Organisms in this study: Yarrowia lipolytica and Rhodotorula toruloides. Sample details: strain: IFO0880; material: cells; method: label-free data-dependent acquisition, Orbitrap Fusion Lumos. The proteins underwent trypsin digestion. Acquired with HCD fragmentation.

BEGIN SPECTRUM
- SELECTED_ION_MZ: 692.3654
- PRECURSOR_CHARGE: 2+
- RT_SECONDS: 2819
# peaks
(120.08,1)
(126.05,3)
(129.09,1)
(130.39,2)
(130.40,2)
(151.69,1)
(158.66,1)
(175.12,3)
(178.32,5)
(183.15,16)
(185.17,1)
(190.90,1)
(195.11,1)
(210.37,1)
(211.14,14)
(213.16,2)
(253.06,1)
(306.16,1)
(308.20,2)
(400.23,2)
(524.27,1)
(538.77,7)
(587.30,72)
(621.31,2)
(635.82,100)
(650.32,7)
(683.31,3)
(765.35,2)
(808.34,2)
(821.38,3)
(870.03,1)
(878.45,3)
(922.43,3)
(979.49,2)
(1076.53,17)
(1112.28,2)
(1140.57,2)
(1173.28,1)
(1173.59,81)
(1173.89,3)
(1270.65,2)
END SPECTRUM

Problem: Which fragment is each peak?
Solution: y1 175.12, y3 400.23, y5 650.32, y6 765.35, y7 878.45, y8 979.49, y9 1076.53, y9²⁺ 538.77, y10 1173.59, y10²⁺ 587.30, y11 1270.65, y11²⁺ 635.82, b2 211.14, b3 308.20, a2 183.15

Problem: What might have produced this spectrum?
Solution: IPPPTLDSYPQR (0.99)

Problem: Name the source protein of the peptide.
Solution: protein kinase C (FGENESH: predicted gene_14.205, A0A0K3CMC6, Rhodotorula toruloides), residues 1169 to 1180 (shared; other genes: 1).